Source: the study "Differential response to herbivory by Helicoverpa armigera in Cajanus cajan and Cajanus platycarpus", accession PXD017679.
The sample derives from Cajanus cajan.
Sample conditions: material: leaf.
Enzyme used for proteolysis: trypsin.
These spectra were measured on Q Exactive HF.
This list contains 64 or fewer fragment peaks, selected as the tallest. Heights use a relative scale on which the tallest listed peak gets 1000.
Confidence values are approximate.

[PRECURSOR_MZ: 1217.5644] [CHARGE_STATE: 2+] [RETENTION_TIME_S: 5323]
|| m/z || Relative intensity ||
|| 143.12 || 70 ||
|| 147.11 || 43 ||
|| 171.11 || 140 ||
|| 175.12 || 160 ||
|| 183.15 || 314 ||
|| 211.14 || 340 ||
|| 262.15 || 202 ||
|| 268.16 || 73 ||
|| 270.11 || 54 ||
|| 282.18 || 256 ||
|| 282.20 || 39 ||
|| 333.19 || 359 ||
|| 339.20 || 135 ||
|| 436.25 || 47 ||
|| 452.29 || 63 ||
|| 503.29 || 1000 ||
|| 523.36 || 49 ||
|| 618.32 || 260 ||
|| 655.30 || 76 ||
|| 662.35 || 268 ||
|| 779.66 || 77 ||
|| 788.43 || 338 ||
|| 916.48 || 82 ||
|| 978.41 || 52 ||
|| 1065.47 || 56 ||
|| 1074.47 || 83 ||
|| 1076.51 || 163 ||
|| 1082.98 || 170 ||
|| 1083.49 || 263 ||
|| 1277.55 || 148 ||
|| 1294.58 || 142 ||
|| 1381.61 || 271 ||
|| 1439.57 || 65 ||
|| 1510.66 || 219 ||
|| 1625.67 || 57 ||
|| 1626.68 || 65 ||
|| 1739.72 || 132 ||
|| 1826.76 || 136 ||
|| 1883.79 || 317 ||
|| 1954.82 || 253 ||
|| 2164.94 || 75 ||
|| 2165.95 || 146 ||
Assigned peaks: a2 = 143.12, b2 = 171.11, y1 = 175.12, PL-CO internal = 183.15, PL internal = 211.14, y2 = 262.15, PLA internal = 282.18, y3 = 333.19, PLAG internal = 339.20, y5 = 503.29, y6 = 618.32, y8 = 788.43, y9 = 916.48, y20-NH3++ = 1074.47, y10 = 1076.51, y20++ = 1082.98, y20++ iso1 = 1083.49, y11-NH3 = 1277.55, y11 = 1294.58, y12 = 1381.61, y13 = 1510.66, y14 = 1625.67, y14 iso1 = 1626.68, y15 = 1739.72, y16 = 1826.76, y17 = 1883.79, y18 = 1954.82, y20 = 2164.94, y20 iso1 = 2165.95
ID: GLVPLAGSNDESW[Dioxidation]C[Carbamidomethyl]QGLDGLASR
Posterior probability: 0.90
Modified residues: dioxidation on W13 and carbamidomethylation on C14
Molecular formula: C101H160N30O38S
Error: -3.6 ppm
Matched intensity: 87%
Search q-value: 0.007
Precursor neutral mass: 2433.114 Da